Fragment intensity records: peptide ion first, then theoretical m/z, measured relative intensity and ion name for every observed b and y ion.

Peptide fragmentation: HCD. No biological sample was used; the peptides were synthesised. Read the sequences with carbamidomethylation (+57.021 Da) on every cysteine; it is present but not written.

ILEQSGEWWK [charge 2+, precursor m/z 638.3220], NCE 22
147.1128   143 y1,
227.1754   714 b2,
333.1921   107 y2,
356.2180   178 b3,
484.2766   107 b4,
519.2714   107 y3,
525.2380   285 y8^2,
571.3086   71 b5,
581.7800   214 y9^2,
705.3355   214 y5,
792.3675   357 y6,
920.4261   321 y7,
943.4520   36 b8,
1049.4686   999 y8,
1129.5312   71 b9,
1162.5527   178 y9

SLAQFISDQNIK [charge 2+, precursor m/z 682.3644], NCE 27
147.1128   90 y1,
201.1234   529 b2,
260.1969   40 y2,
272.1605   210 b3,
374.2398   60 y3,
400.2191   170 b4,
409.2243   20 y7^2,
482.7585   20 y8^2,
502.2984   110 y4,
546.7878   80 y9^2,
547.2875   200 b5,
582.3064   90 y10^2,
617.3253   170 y5,
660.3715   80 b6,
704.3574   929 y6,
817.4414   789 y7,
964.5098   999 y8,
1092.5684   200 y9,
1104.5320   20 b10,
1163.6055   260 y10,
1217.6161   20 b11

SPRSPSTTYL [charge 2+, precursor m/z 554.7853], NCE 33
132.1019   170 y1,
185.0921   50 b2,
263.1426   20 b5^2,
295.1652   490 y2,
306.6586   30 b6^2,
341.1932   60 b3,
357.1825   10 b7^2,
396.2129   10 y3,
407.7063   40 b8^2,
428.2252   70 b4,
525.2780   40 b5,
612.3100   170 b6,
713.3577   250 b7,
768.3774   30 y7,
814.4053   999 b8,
977.4687   240 b9

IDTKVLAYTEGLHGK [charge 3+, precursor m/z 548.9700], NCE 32
147.1128   220 y1,
204.1343   270 y2,
229.1183   360 b2,
330.1660   30 b3,
341.1932   490 y3,
371.1981   280 y7^2,
452.7298   110 y8^2,
454.2773   100 y4,
458.2609   100 b4,
488.2484   70 y9^2,
511.2987   929 y5,
544.7904   30 y10^2,
557.3293   250 b5,
594.3246   40 y11^2,
640.3413   859 y6,
658.3721   130 y12^2,
670.4134   120 b6,
708.8959   220 y13^2,
741.3890   999 y7,
766.4094   400 y14^2,
904.4523   529 y8,
975.4894   390 y9,
1088.5735   400 y10,
1187.6418   190 y11

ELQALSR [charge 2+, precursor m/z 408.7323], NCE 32
175.1190   230 y1,
243.1339   110 b2,
262.1510   569 y2,
371.1925   20 b3,
375.2350   490 y3,
446.2722   999 y4,
574.3307   629 y5,
687.4148   30 y6

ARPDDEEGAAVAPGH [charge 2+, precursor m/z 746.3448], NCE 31
156.0768   450 y1,
213.0982   130 y2,
228.1455   40 b2,
310.1510   999 y3,
381.1881   260 y4,
435.6830   20 b8^2,
440.2252   60 b4,
471.2016   50 b9^2,
480.2565   30 y5,
506.7202   70 b10^2,
555.2521   60 b5,
556.2543   30 b11^2,
679.3522   10 y8,
684.2947   20 b6,
813.3373   30 b7,
870.3588   20 b8,
941.3959   60 b9,
1012.4330   180 b10,
1052.4644   10 y11,
1111.5015   270 b11,
1182.5386   749 b12,
1264.5441   20 y13,
1336.6128   130 b14

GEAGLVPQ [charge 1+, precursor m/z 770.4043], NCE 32
147.0764   90 y1,
187.0713   30 b2,
244.1292   999 y2,
258.1085   90 b3,
315.1299   60 b4,
343.1976   100 y3,
428.2140   190 b5,
527.2824   60 b6

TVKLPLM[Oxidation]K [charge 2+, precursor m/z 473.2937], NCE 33
147.1128   300 y1,
201.1234   310 b2,
252.6461   10 y4^2,
270.1812   60 b5^2,
294.1482   270 y2,
329.2183   50 b3,
373.2357   300 y6^2,
400.2409   20 b7^2,
407.2323   50 y3,
422.7699   70 y7^2,
442.3024   240 b4,
504.2850   999 y4,
539.3552   40 b5,
617.3691   480 y5,
652.4392   70 b6,
745.4641   609 y6,
799.4746   20 b7,
844.5325   20 y7

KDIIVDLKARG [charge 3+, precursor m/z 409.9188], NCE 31
216.1399   108 y4^2,
232.1404   40 y2,
244.1292   148 b2,
272.6819   999 y5^2,
303.1775   729 y3,
330.1954   108 y6^2,
357.2133   162 b3,
379.7296   202 y7^2,
431.2725   756 y4,
436.2716   324 y8^2,
470.2973   229 b4,
492.8137   67 y9^2,
544.3566   270 y5,
550.3271   270 y10^2,
569.3657   40 b5,
659.3835   580 y6,
684.3926   162 b6,
758.4519   459 y7,
871.5359   189 y8